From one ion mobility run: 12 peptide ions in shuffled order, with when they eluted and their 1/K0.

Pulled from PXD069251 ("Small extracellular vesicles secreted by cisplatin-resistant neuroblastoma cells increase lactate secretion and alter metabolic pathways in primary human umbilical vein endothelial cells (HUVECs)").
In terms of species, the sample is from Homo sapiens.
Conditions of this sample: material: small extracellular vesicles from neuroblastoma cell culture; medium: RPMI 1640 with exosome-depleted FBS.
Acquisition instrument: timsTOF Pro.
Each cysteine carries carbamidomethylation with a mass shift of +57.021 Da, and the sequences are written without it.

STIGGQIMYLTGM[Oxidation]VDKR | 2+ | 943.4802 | 37.4 min | 1.239
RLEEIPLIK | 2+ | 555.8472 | 27.8 min | 0.890
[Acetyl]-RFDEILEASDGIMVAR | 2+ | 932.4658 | 46.9 min | 1.160
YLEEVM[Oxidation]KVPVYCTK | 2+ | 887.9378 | 26.1 min | 1.128
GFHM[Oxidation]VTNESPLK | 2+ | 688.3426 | 16.9 min | 0.962
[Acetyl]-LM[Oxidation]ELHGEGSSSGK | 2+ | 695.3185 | 14.1 min | 0.975
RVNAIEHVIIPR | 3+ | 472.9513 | 21.1 min | 0.841
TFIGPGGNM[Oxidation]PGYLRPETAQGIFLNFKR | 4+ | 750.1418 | 42.1 min | 0.995
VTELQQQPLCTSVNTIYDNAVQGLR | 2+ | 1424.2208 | 48.0 min | 1.339
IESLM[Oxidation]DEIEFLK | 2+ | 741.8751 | 44.7 min | 1.034
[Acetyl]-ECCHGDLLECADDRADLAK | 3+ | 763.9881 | 26.1 min | 0.988
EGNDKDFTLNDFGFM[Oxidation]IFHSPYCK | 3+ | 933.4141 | 46.6 min | 1.013